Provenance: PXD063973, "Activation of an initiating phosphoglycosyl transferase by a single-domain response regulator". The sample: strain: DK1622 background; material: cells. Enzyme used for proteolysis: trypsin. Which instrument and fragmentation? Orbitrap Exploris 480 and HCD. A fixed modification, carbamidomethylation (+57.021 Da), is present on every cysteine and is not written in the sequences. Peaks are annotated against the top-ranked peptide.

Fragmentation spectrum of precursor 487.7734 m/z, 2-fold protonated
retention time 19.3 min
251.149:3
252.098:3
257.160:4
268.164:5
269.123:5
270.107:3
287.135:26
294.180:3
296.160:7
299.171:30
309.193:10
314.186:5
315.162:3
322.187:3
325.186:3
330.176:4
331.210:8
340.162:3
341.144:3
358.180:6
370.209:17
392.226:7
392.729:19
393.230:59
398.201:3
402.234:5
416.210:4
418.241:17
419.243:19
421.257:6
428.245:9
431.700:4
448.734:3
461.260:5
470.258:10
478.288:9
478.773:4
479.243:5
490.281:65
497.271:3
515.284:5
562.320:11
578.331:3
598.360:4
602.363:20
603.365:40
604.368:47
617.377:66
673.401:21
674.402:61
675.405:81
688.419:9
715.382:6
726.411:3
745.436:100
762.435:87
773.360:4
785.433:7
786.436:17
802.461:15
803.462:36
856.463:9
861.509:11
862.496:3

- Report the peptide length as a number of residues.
  The peptide has 9 residues.

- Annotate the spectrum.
  322.187	y2
421.257	y3
617.377	y5
309.193	y5²⁺
688.419	y6
745.436	y7
287.135	b3
856.463	y8-NH3
269.123	b3-H2O
270.107	b3-NH3
340.162	b4-H2O
341.144	b4-NH3
478.773	precursor-H2O²⁺
268.164	internal APV
325.186	internal GAPV

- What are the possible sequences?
  TQGAPVVFR, probability 0.99
Looks chimeric with: GLQAIASGVR (2+, m/z 486.29): b3 299.171, y3 331.210, b4 370.209, y4 418.241, y6 602.363, y7 673.401